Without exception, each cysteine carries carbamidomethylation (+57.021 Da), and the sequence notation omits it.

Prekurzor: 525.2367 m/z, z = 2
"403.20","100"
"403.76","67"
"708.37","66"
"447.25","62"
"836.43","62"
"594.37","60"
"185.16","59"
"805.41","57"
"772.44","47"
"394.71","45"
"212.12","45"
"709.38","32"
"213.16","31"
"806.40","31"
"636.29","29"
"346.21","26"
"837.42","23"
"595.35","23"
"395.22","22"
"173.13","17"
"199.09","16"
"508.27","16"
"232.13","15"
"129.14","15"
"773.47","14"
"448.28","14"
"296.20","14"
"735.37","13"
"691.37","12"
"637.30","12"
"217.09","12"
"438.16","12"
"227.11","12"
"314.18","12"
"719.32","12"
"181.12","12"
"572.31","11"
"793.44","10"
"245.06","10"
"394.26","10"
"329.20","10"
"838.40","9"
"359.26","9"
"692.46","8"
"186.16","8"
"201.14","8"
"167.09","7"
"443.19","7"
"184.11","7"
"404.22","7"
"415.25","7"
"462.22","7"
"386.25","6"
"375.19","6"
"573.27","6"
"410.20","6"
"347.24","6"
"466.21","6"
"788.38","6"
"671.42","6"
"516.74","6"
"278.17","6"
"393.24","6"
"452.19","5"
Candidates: {"EDPNFTNGR": "99%"}
Theoretical neutral mass: 1048.4574 Da
Precursor mass error: +1.4 ppm
Explained intensity: 43%
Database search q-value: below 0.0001
Organism: Nitrosopumilus maritimus
Stretches of unproven order: E1-D2, G8-R9
Ion assignments: y2 232.13, y3 346.21, y4 447.25, y5 594.37, y6 708.37, y7 805.41, y7++ 403.20, b2 245.06, y3-NH3 329.20, y6-NH3 691.37, y7-NH3 788.38, b2-H2O 227.11, b4-H2O 438.16, a2 217.09, a3 314.18, y4 isotope 448.28, y5 isotope 595.35, y6 isotope 709.38, y7 isotope 806.40

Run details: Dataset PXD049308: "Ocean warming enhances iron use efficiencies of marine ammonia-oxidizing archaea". Origin (species): Nitrosopumilus maritimus SCM1. The sample: strain: SCM1; material: whole cells; medium: trace metal clean medium with 1 mM ammonia. The digesting enzyme was trypsin. The spectra were recorded on Orbitrap Fusion. Fragment masses are of low resolution, good to about 0.5 m/z.